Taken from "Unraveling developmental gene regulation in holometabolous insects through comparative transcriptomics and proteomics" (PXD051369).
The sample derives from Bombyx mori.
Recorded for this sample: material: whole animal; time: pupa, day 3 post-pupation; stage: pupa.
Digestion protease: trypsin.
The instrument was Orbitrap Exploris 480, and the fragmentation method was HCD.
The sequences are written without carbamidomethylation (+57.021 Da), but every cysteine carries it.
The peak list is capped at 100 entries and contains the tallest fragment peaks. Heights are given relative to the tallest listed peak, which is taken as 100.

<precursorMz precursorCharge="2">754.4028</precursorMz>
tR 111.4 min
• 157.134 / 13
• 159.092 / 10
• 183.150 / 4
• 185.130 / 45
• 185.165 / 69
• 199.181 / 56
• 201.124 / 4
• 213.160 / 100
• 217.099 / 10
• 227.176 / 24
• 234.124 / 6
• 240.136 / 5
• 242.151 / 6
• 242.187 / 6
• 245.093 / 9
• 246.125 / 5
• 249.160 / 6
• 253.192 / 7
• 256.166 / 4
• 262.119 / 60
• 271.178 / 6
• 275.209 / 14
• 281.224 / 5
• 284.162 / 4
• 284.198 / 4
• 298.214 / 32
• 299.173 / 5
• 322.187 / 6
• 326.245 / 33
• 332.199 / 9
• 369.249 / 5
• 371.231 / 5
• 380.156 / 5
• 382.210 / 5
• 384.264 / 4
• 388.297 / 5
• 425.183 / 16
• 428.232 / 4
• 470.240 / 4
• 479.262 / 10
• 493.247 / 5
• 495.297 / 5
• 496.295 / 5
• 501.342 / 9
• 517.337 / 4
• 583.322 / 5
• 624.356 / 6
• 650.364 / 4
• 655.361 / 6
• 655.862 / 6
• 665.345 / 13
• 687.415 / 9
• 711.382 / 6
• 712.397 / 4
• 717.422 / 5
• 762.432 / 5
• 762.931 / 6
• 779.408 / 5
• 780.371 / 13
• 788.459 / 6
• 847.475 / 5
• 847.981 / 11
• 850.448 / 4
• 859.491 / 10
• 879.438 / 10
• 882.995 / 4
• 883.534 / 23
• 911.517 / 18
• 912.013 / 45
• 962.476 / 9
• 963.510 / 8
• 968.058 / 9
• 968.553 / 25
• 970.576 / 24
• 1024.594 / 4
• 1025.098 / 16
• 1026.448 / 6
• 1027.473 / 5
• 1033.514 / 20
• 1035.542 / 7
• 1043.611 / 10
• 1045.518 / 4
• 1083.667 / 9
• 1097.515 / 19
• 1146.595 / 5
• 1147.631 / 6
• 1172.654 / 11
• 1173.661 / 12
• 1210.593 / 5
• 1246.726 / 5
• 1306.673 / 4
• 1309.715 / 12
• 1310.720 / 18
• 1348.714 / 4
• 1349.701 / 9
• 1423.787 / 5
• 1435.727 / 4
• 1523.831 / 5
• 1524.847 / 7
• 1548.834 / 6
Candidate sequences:
* IALIAM[Oxidation]VDWFGGAK (99%)
Molecular formula: C71H110N16O18S
Theoretical neutral mass: 1506.7905 Da
Intensity explained: 19%
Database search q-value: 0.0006
Protein match: CREG-like beta-barrel domain-containing protein (A0A8R2AJU3)
Position in protein: 196-209
Residues whose order the peaks leave open: I1-A2, A5-M6, G11-K14
Annotation: 332.199 -> y4, 479.262 -> y5 +F, 665.345 -> y6 +W, 780.371 -> y7 +D, 879.438 -> y8 +V, 1097.515 -> y10 +AM[Oxidation], 1210.593 -> y11 +I, 185.130 -> b2 +IA, 298.214 -> b3 +L, 201.124 -> y2-NH3, 962.476 -> y9-CH4SO, 1033.514 -> y10-CH4SO, 1146.595 -> y11-CH4SO, 1306.673 -> y12-NH3, 157.134 -> a2, 159.092 -> immonium W
Probable co-eluting peptide: VLLIGAGITLHEALAAAEELKK (3+), giving 213.160 -> b2, 275.209 -> y2, 326.245 -> b3, 517.337 -> y4, 788.459 -> y7, 859.491 -> y8, 1043.611 -> y10, 1172.654 -> y11, 1309.715 -> y12